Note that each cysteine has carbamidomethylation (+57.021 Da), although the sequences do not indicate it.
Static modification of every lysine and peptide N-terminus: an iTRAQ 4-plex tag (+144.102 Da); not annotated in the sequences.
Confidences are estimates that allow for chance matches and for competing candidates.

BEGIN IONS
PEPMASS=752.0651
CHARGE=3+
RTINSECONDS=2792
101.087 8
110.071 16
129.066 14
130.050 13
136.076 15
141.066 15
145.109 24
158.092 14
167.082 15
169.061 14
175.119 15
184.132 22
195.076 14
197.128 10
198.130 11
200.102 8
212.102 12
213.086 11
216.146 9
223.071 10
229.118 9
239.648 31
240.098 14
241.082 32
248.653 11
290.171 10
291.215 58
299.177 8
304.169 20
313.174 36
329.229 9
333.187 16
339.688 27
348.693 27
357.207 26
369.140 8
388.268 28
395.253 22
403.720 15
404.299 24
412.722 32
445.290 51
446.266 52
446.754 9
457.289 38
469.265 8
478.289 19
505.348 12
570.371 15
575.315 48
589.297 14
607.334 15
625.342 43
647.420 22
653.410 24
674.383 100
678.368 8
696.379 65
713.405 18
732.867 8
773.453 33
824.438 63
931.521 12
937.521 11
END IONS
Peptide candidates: {"LHTEAQIQEEGTVVELTGR": "high"}
Elemental formula: C93[13C]3H160N27[15N]O34
Backbone bonds with an ion: 12 of 18
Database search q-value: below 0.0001
Protein match: Alpha-2-macroglobulin (A2M, P01023)
Protein positions: 320-338
Precursor neutral mass: 2253.173 Da
Fragment ions: 175.119 = y1, 333.187 = y3, 575.315 = y5, 674.383 = y6, 773.453 = y7, 931.521 = y9, 395.253 = b2, 198.130 = b2^2, 248.653 = b3^2, 625.342 = b4, 313.174 = b4^2, 696.379 = b5, 348.693 = b5^2, 824.438 = b6, 412.722 = b6^2, 937.521 = b7, 469.265 = b7^2, 158.092 = y1-NH3, 478.289 = b3-H2O, 239.648 = b3-H2O^2, 607.334 = b4-H2O, 304.169 = b4-H2O^2, 678.368 = b5-H2O, 339.688 = b5-H2O^2, 403.720 = b6-H2O^2, 589.297 = b9-NH3^2, 200.102 = AQ internal, 229.118 = VE internal, 110.071 = immonium H, 145.109 = cleaved tag

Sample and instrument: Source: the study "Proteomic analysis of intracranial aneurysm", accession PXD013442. The sample originates from Homo sapiens. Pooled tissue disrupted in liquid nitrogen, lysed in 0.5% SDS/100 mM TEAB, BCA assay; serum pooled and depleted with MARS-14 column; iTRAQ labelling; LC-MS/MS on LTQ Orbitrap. Enzymatic digestion was performed using trypsin. These are HCD spectra acquired on LTQ Orbitrap.